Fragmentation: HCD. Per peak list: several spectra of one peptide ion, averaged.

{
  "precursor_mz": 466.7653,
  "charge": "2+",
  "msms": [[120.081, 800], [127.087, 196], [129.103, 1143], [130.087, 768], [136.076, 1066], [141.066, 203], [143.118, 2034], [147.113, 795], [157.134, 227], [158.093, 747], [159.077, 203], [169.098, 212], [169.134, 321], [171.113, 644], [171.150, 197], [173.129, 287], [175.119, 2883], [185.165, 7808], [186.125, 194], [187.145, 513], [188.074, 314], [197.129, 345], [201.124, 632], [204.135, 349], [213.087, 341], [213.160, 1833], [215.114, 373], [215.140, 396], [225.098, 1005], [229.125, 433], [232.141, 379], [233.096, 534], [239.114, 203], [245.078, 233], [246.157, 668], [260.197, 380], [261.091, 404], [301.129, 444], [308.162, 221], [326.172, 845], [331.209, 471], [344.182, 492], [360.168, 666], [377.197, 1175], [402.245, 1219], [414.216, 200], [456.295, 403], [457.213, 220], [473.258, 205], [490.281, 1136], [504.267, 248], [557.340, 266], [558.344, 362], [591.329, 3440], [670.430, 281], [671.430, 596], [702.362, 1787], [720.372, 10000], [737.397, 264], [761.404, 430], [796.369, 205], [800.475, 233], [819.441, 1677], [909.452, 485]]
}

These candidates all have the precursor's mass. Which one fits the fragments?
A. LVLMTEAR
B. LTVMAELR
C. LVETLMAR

C, namely LVETLMAR.

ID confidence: secure, 99%
Ion assignments:
ion	m/z
y1-NH3	158.093
y1	175.119
a2	185.165
int TL-CO	187.145
int TL-H2O	197.129
b2	213.160
int TL	215.140
y2	246.157
int ETL-H2O	326.172
int ETL	344.182
y3-NH3	360.168
y3	377.197
y4-NH3	473.258
y4	490.281
y5	591.329
y6-H2O	702.362
y6	720.372
y7	819.441